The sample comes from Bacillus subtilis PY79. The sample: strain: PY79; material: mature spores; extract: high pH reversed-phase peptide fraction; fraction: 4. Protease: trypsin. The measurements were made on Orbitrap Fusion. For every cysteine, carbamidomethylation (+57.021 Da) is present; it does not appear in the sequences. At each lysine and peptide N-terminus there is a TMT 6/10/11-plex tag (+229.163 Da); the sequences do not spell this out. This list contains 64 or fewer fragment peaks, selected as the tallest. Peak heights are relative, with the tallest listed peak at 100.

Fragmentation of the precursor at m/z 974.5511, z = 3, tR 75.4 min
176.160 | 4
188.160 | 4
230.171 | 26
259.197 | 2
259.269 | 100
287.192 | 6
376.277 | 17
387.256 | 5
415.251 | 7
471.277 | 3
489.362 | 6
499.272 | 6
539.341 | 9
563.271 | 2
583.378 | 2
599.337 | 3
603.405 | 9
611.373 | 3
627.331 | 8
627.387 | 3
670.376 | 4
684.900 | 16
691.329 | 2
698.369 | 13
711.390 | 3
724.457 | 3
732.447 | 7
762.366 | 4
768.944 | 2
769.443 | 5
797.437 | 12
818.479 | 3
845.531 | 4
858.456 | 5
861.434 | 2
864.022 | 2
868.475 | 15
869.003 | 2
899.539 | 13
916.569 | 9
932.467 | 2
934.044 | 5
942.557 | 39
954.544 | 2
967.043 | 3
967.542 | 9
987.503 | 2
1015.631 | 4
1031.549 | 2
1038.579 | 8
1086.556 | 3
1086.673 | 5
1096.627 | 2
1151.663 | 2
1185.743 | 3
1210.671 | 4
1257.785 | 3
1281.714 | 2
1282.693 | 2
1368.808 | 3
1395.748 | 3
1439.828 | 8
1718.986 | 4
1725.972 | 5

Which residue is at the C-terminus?
K, that is, lysine.

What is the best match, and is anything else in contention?
GQPVLGKDDAPVTVVEFGDYK [90%]

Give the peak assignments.
m/z 376.277: y1
m/z 539.341: y2
m/z 711.390: y4
m/z 858.456: y5
m/z 987.503: y6
m/z 287.192: b1
m/z 415.251: b2
m/z 611.373: b4
m/z 724.457: b5
m/z 627.387: b8^2
m/z 684.900: b9^2
m/z 1439.828: b10
m/z 768.944: b11^2
m/z 818.479: b12^2
m/z 869.003: b13^2
m/z 1718.986: b13-18
m/z 259.197: a1
m/z 387.256: a2
m/z 583.378: a4
m/z 230.171: whole tag
Likely co-fragmented peptide: GM[+15.9949]EQAVAVAIENLK, charge 2, m/z 974.05; its peaks: y2 489.362, b3 563.271, y3 603.405, b4 691.329, y4 732.447, b5 762.366, y5 845.531, b6 861.434, y6 916.569, y7 1015.631, y8 1086.673, y9 1185.743